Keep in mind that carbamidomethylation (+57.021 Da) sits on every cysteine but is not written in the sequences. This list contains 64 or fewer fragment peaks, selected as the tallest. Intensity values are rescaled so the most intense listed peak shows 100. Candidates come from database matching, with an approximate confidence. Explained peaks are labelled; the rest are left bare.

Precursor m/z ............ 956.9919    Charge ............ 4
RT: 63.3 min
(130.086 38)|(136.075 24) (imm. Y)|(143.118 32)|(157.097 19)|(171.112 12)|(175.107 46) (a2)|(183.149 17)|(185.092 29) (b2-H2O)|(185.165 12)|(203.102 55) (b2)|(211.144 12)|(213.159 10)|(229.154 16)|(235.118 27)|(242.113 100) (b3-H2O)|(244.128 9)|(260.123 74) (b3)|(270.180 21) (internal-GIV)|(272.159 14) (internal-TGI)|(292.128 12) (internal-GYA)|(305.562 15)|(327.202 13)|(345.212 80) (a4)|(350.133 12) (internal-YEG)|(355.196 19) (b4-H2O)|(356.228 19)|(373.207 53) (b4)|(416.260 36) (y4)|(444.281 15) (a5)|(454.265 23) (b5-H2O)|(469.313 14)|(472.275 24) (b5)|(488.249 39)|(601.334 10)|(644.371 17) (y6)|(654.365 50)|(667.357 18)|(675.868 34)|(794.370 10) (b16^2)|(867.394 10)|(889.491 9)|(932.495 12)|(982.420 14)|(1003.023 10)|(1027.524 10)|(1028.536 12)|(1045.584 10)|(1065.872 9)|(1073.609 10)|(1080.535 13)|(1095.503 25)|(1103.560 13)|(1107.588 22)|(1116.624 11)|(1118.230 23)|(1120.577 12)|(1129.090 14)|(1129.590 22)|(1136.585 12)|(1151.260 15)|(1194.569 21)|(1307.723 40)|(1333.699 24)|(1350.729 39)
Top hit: TTGIVM[Oxidation]DSGDGVTHTVPIYEGYALPHAILRLDLAGR
Assignment confidence: 30%
Lower-ranked matches: TTGIVLDSGDGVTHN[Deamidated]VPIYEGYALPHAIMRLDLAGR as its M+2 isotope, 25%
Neutral mass: 3823.938 Da

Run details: Species sampled: Mus musculus. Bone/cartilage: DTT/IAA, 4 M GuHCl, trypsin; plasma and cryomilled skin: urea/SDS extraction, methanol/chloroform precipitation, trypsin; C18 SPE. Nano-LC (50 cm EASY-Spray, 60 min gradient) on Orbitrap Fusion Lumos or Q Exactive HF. Recorded for this sample: treatment: pulsed SILAC heavy lysine diet. Proteolytic enzyme: trypsin. Fragmentation | HCD.